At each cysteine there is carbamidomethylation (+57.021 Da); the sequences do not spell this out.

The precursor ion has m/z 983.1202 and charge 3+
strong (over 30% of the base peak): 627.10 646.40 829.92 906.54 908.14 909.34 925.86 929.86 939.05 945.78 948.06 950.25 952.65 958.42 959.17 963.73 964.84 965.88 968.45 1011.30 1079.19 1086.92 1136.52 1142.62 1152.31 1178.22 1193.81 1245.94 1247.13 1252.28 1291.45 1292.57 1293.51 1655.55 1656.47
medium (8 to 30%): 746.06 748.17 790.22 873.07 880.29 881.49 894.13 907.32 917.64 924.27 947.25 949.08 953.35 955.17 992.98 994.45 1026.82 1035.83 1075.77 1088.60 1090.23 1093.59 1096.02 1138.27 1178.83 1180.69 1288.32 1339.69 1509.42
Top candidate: VGNIEYFGMGGYYGFPLQYYPYYGK as its M+1 isotope (prob. 80%)
Observed mass: 2946.339 Da (M+1 peak)
Ions assigned:
  627.10 y5+
  790.22 y6+
  953.35 y7+
  1291.45 y10+
  646.40 y10++
  748.17 y12++
  829.92 y13++
  968.45 y16++
  880.29 b8+
  1011.30 b9+
  1288.32 b12+
  1655.55 b15+
  1079.19 b19++
  924.27 b17-H2O++
  1292.57 y10+ isotope
  1656.47 b15+ isotope

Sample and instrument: Peptides were produced with trypsin as the protease. The technique used to fragment the peptides was CID. Fragments were measured at unit resolution, so match them within 0.5 m/z.